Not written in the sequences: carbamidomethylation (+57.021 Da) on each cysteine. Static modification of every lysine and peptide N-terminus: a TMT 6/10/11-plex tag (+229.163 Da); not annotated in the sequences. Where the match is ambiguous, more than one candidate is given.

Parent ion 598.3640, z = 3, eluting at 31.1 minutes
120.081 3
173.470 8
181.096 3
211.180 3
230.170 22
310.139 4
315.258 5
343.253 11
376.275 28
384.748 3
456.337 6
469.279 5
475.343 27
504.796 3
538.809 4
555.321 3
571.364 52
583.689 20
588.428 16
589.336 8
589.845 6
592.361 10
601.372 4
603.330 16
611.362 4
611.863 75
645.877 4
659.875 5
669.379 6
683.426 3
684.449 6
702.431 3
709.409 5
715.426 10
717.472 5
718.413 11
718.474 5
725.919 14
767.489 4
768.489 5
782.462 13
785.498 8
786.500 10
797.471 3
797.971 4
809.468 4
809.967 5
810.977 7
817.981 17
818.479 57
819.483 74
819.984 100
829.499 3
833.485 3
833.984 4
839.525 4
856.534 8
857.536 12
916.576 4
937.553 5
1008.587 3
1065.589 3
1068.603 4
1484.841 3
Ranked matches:
1. LIDLTAPTEIVK with a sodium ion in place of a proton (+21.982 Da); the site is not settled (prob. 90%)
Source protein: 40S ribosomal protein S20-like protein (CTHT_0020000, G0S379)
Observed mass: 1792.070 Da
Matched peaks:
120.081 3 ?
173.470 8 ?
181.096 3 ?
211.180 3 ?
230.170 22 whole tag
310.139 4 ?
315.258 5 a1
343.253 11 b1
376.275 28 y1
384.748 3 ?
456.337 6 b2
469.279 5 y6++
475.343 27 y2
504.796 3 y7++
538.809 4 ?
555.321 3 y8++
571.364 52 b3
583.689 20 ?
588.428 16 y3
589.336 8 ?
589.845 6 ?
592.361 10 precursor-H2O+++
601.372 4 ?
603.330 16 ?
611.362 4 ?
611.863 75 y9++
645.877 4 ?
659.875 5 ?
669.379 6 y10++
683.426 3 ?
684.449 6 b4
702.431 3 ?
709.409 5 ?
715.426 10 ?
717.472 5 ?
718.413 11 ?
718.474 5 ?
725.919 14 y11++
767.489 4 b5-H2O
768.489 5 ?
782.462 13 ?
785.498 8 b5
786.500 10 ?
797.471 3 ?
797.971 4 ?
809.468 4 ?
809.967 5 ?
810.977 7 ?
817.981 17 ?
818.479 57 ?
819.483 74 ?
819.984 100 ?
829.499 3 ?
833.485 3 ?
833.984 4 ?
839.525 4 ?
856.534 8 b6
857.536 12 ?
916.576 4 ?
937.553 5 y6
1008.587 3 y7
1065.589 3 ?
1068.603 4 ?
1484.841 3 ?

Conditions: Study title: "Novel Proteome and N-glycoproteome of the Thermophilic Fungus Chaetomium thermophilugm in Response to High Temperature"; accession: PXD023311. organism=Thermochaetoides thermophila. Conditions of this sample: strain: CGMCC 3.17990; material: mycelium; medium: CCM medium; time: 3 days growth; temperature: 30, 50 and 55 °C mixed in one TMT set; fraction: 9. Peptides were produced with trypsin as the protease. Fragmentation was carried out by HCD, with Q Exactive Plus as the instrument.